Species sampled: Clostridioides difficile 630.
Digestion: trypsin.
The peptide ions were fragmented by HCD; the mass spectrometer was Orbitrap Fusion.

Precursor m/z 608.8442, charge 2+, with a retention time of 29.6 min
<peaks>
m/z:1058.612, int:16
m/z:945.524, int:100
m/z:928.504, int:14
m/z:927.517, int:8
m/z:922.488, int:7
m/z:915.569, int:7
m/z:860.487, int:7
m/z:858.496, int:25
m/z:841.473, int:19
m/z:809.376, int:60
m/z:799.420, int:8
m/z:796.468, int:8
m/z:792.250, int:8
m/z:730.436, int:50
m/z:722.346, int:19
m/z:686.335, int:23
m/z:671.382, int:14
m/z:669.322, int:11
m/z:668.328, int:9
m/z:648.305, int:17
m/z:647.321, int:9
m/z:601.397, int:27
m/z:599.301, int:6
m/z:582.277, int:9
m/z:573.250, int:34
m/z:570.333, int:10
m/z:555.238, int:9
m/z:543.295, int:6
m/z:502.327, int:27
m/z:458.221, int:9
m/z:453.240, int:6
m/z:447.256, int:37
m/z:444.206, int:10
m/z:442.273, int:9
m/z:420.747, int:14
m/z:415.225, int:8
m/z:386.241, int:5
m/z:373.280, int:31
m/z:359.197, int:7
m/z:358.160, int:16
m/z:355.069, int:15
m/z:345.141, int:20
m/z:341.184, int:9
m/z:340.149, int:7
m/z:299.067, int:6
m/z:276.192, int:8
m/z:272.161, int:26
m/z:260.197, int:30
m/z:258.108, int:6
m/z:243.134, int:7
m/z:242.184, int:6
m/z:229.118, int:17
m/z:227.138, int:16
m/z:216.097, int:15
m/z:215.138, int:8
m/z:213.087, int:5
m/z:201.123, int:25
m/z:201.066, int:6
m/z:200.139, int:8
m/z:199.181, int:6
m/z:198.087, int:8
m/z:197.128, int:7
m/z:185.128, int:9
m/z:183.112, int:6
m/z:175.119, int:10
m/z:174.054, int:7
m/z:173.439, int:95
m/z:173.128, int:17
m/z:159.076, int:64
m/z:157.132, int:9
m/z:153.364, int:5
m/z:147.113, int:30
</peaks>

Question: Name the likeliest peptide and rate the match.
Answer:
1. SALSQEVEILK | 99%

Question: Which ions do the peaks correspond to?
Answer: 147.11 [y1]; 157.13 [int AL-CO]; 159.08 [b2]; 173.13 [int LS-CO]; 183.11 [int LS-H2O]; 185.13 [int AL]; 198.09 [int SQ-H2O]; 201.12 [int LS]; 215.14 [int EI-CO]; 216.10 [int SQ]; 229.12 [int EV]; 243.13 [int EI]; 258.11 [int QE]; 260.20 [y2]; 272.16 [b3]; 340.15 [int EVE-H2O]; 341.18 [b4-H2O]; 345.14 [int SQE]; 358.16 [int EVE]; 359.20 [b4]; 373.28 [y3]; 420.75 [y7-H2O++]; 502.33 [y4]; 601.40 [y5]; 730.44 [y6]; 841.47 [y7-NH3]; 858.50 [y7]; 927.52 [y8-H2O]; 928.50 [y8-NH3]; 945.52 [y8]; 1058.61 [y9]

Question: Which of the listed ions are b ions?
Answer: b2, b3 and b4.

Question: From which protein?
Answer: ATP synthase gamma chain (atpG, Q180W7), residues 173 to 183.